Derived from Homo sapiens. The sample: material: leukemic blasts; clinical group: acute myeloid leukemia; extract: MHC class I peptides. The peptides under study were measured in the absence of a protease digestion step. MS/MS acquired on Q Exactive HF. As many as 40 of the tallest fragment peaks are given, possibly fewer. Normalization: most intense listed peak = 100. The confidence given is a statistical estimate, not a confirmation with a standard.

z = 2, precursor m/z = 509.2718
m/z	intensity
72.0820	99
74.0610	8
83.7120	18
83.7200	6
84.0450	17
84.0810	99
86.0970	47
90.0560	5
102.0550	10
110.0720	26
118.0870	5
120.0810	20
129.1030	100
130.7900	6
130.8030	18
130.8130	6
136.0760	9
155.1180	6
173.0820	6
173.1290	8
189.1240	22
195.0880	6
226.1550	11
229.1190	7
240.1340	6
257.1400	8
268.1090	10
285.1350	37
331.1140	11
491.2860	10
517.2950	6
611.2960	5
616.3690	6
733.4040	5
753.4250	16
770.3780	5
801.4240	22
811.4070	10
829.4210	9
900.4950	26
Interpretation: FHSKESIVA [90%]
Modified residues: none; Chemical formula: C46H72N12O14; Measured neutral mass: 1016.529 Da
Annotated peaks: 90.0560 [y1 +A]; 189.1240 [y2 +V]; 733.4040 [y7]; 285.1350 [b2 +FH]; 829.4210 [b7]; 611.2960 [b5-H2O]; 811.4070 [b7-H2O]; 257.1400 [a2]; 801.4240 [a7]; 72.0820 [immonium V]; 84.0450 [immonium E-H2O]; 84.0810 [immonium K-NH3]; 86.0970 [immonium L/I]; 102.0550 [immonium E]; 110.0720 [immonium H]; 120.0810 [immonium F]